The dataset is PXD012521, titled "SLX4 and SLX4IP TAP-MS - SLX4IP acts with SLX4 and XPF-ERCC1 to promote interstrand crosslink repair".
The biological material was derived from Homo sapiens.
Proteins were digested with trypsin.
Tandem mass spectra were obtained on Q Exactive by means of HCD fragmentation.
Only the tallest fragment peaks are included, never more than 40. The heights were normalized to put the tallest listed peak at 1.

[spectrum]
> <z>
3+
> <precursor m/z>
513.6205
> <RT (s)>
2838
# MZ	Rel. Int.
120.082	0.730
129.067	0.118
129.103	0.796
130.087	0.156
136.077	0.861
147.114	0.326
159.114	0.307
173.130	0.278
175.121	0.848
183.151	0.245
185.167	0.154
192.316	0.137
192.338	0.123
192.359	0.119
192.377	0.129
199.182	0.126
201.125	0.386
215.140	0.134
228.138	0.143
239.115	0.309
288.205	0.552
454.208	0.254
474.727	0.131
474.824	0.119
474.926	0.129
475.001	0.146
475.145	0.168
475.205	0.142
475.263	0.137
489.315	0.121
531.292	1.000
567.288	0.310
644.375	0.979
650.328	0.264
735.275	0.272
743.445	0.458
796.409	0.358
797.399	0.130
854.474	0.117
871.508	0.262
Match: THSQLTQVINELR (confidence 99%)
Monoisotopic mass: 1537.8213 Da
Mass error: +12.0 ppm
Intensity explained: 48%
Bond coverage: 9 of 12
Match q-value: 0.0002
Source protein: Regulator of telomere elongation helicase 1 (RTEL1, Q9NZ71)
Position in protein: 115-127
Neutral mass: 1537.840 Da
Order not fixed by the main ion series: T1-H2, S3-Q4, N10-E11
Fragment matches:
* 175.121 = y1
* 215.140 = LT internal
* 228.138 = QV internal
* 239.115 = b2
* 288.205 = y2
* 454.208 = b4
* 531.292 = y4
* 567.288 = b5
* 644.375 = y5
* 650.328 = b6-H2O
* 743.445 = y6
* 796.409 = b7
* 854.474 = y7-NH3
* 871.508 = y7